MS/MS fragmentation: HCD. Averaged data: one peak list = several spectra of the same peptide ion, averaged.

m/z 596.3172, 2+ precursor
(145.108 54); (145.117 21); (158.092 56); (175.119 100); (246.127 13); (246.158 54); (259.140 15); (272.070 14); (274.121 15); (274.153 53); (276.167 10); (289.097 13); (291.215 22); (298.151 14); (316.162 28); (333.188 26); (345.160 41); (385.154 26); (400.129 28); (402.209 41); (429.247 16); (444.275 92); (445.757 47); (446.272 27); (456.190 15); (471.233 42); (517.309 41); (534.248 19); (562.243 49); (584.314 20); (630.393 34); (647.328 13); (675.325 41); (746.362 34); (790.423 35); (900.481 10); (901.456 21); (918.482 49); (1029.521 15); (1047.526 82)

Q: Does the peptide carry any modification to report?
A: Yes - an iTRAQ 4-plex tag on the N-terminus and carbamidomethylation on C3.

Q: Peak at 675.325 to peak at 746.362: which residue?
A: The gap equals 71.037 and corresponds to alanine (A), which has a residue mass of 71.037.

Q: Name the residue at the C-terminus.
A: Arginine, R.

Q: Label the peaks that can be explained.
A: y1 175.119, y1-NH3 158.092, whole tag 145.108, a1 246.158, b1 274.153, b3 562.243, y8 918.482, y5 517.309, internal C(+57.02)LA 345.160, b4 675.325, b2 402.209, y7 790.423, b5 746.362, y6 630.393, y3-NH3 316.162, y4 446.272, y3 333.188, y8-NH3 901.456, a3 534.248, y4-NH3 429.247, internal C(+57.02)L 274.121, y2-NH3 259.140, a4 647.328, internal C(+57.02)L-CO 246.127, internal QC(+57.02) 289.097, y2 276.167, y8-H2O 900.481

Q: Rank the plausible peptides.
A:
1. (+144.10)-EQC(+57.02)LALGTR [0.99]

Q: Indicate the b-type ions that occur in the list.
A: b1, b2, b3, b4 and b5.

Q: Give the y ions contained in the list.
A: y1, y2, y3, y4, y5, y6, y7 and y8.

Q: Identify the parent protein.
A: Photosystem I reaction center subunit II-1, chloroplastic (psaD1, Q9S7H1), residues 133 to 141; it is shared, with other genes numbering 1.